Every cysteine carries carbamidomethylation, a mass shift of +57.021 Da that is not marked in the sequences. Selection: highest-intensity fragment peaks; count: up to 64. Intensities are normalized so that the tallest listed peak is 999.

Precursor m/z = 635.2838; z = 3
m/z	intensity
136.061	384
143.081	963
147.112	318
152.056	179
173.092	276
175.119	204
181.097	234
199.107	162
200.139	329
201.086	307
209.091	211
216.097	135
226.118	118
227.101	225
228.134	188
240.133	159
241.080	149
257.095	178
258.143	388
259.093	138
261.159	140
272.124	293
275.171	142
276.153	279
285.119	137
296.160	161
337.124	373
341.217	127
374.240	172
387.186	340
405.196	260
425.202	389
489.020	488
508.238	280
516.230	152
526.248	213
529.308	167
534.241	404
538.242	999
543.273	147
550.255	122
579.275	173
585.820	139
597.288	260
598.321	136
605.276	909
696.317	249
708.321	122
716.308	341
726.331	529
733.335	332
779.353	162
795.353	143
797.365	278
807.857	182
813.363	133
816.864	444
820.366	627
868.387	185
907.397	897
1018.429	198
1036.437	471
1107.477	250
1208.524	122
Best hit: AAQ[Deamidated]PPTETAESSQAEEEK (confidence 99%)
Modified residues: deamidation on Q3
Elemental formula: C77H122N20O36
Calculated mass: 1902.8331 Da
Precursor mass error: -1.8 ppm
Explained intensity: 63%
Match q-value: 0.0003
Source protein: Neuromodulin (Gap43, P07936)
Residues: 181-198
Residues the ladder does not order: P4-E7
Explained peaks: 143.081: b2, 147.112: y1, 173.092: int TA, 181.097: int PT-H2O, 199.107: int PT, 201.086: int AQ[Deamidated], 216.097: int SQ, 227.101: int Q[Deamidated]P, 241.080: int EE-H2O, 258.143: y2-H2O, 259.093: int EE, 272.124: b3, 276.153: y2, 296.160: int PPT, 387.186: y3-H2O, 405.196: y3, 425.202: int Q[Deamidated]PPT, 516.230: y4-H2O, 526.248: int PPTET, 534.241: y4, 550.255: b6-NH3, 597.288: int PPTETA, 605.276: y5, 696.317: b7, 716.308: y6-NH3, 733.335: y6, 779.353: b8-H2O, 797.365: b8, 807.857: y15-H2O 2+, 816.864: y15 2+, 820.366: y7, 907.397: y8, 1018.429: y9-H2O, 1036.437: y9, 1107.477: y10, 1208.524: y11

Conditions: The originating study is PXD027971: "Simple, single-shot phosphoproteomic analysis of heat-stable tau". The study covers Macaca mulatta and Rattus norvegicus. Proteolysis was carried out with trypsin. MS/MS acquired on Q Exactive.